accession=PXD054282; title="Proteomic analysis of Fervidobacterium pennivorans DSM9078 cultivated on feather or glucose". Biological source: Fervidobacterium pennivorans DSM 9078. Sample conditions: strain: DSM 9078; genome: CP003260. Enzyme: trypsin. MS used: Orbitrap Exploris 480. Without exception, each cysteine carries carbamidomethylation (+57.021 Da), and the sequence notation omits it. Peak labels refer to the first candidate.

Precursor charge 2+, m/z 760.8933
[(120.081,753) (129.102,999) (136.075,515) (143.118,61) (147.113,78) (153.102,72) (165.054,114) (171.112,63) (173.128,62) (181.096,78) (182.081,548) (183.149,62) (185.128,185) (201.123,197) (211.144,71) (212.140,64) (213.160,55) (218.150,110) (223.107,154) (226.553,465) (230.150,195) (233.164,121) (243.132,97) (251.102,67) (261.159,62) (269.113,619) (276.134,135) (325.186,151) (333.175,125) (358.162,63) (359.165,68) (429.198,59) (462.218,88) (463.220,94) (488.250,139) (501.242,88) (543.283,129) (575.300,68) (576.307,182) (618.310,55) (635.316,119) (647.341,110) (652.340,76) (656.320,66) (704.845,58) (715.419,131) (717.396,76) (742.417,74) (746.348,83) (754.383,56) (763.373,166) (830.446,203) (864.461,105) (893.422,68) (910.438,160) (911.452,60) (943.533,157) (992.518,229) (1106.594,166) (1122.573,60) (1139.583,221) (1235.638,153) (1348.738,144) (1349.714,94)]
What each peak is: 182.08: y(1) | 269.11: y(2) | 230.15: b(2) | 717.40: b(6) | 864.46: b(7) | 992.52: b(8) | 1139.58: b(9) | 251.10: y(2)-H2O | 212.14: b(2)-H2O | 488.25: b(8)-NH3 2+ | 1235.64: b(10)-NH3 | 325.19: internal PLN | 635.32: internal PLNYF | 763.37: internal PLNYFQ | 120.08: imm(F) | 136.08: imm(Y)
Peptide call: TKPLNYFQFLSY
Chance of being right: 98%
Modifications: none; Calculated monoisotopic mass: 1519.7711 Da; Mass error: +0.6 ppm; Cleavages seen: 7 of 11; Organism: Fervidobacterium pennivorans; Termini: one end was not made by the enzyme; Stretches of unproven order: T1-K2, P3-Y6